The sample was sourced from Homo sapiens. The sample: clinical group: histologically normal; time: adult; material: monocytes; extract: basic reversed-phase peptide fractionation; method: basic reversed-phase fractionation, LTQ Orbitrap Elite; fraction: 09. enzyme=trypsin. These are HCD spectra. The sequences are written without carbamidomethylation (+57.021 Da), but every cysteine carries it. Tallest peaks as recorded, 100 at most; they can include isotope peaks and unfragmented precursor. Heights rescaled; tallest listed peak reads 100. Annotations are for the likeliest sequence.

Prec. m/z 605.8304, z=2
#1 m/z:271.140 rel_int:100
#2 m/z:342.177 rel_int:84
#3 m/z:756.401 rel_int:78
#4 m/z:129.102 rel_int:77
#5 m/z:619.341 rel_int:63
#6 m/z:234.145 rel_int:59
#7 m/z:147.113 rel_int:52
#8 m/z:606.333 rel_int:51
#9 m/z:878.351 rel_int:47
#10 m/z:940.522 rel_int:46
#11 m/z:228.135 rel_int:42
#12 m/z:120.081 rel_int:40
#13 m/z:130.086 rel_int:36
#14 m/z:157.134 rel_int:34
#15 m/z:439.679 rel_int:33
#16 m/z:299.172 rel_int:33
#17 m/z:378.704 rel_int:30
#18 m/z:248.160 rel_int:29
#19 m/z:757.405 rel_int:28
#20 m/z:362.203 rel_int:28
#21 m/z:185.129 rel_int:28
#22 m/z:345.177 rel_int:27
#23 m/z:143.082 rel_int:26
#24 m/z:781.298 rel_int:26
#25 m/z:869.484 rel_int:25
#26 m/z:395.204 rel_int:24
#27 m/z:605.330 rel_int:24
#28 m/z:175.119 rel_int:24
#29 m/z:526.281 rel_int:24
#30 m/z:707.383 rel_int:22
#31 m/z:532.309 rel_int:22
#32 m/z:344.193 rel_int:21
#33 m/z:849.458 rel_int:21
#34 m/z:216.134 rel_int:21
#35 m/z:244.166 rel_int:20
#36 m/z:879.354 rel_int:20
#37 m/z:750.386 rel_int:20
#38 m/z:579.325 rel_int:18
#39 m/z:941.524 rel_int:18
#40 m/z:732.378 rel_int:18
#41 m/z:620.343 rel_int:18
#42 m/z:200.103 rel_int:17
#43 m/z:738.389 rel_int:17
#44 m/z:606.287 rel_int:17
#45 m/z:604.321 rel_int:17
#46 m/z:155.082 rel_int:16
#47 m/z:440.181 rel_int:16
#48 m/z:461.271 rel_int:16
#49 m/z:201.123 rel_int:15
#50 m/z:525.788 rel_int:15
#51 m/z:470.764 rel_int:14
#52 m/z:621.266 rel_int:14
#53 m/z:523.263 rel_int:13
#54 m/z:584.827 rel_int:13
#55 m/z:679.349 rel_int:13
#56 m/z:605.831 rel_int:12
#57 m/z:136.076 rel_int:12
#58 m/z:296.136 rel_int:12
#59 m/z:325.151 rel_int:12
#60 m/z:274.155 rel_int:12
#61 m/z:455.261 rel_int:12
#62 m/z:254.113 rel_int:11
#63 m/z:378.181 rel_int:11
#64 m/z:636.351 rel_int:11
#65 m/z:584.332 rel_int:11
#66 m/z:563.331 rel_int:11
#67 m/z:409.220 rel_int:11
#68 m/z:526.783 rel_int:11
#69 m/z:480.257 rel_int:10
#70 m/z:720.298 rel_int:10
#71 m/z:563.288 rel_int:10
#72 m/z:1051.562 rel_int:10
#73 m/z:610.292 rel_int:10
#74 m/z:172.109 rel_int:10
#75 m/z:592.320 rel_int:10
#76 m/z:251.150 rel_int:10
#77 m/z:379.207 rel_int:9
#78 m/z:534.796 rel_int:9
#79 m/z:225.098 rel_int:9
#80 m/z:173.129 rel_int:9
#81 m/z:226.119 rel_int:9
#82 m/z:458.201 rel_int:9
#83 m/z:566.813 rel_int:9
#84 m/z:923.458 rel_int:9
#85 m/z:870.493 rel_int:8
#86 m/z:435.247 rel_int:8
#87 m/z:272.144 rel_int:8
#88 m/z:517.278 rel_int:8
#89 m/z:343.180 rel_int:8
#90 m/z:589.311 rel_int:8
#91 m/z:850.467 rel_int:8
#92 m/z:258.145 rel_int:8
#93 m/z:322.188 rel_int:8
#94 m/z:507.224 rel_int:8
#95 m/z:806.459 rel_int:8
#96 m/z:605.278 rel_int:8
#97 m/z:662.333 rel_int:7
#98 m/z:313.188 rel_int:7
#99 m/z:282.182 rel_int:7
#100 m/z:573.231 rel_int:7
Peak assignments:
- 147.113: y1 +K
- 234.145: y2 +S
- 362.203: y3 +Q
- 461.271: y4 +V
- 532.309: y5 +A
- 619.341: y6 +S
- 756.401: y7 +H
- 378.704: y7(2+)
- 869.484: y8 +L
- 435.247: y8(2+)
- 940.522: y9 +A
- 470.764: y9(2+)
- 534.796: y10(2+) +Q
- 143.082: b1 +[Carbamyl]-V
- 271.140: b2 +Q
- 342.177: b3 +A
- 455.261: b4 +L
- 592.320: b5 +H
- 679.349: b6 +S
- 750.386: b7 +A
- 849.458: b8 +V
- 129.102: y1-H2O
- 130.086: y1-NH3
- 216.134: y2-H2O
- 344.193: y3-H2O
- 345.177: y3-NH3
- 258.145: y5-NH3(2+)
- 738.389: y7-H2O
- 1051.562: y10-NH3
- 525.788: y10-H2O(2+)
- 526.281: y10-NH3(2+)
- 254.113: b2-NH3
- 325.151: b3-NH3
- 662.333: b6-NH3
- 732.378: b7-H2O
- 480.257: b9-H2O(2+)
- 605.831: parent(2+)
- 157.134: int. AL-CO
- 172.109: int. QA-CO
- 185.129: int. AL
- 200.103: int. QA
- 225.098: int. HS
- 228.135: int. VQ
- 251.150: int. LH
- 296.136: int. HSA
- 299.172: int. AVQ
- 313.188: int. QAL
- 322.188: int. ALH
- 395.204: int. HSAV
- 409.220: int. ALHS
- 272.144: b2 13C
- 343.180: b3 13C
- 379.207: y7(2+) 13C
- 526.783: y10-NH3(2+) 13C
- 620.343: y6 13C
- 757.405: y7 13C
- 850.467: b8 13C
- 870.493: y8 13C
- 941.524: y9 13C
Putative peptide: [Carbamyl]-VQALHSAVQSK
P(correct): 99%
Molecular formula: C51H87N17O17
Precursor mass error: -0.3 ppm
Backbone bonds with an ion: 10 of 10
Taxon: Homo sapiens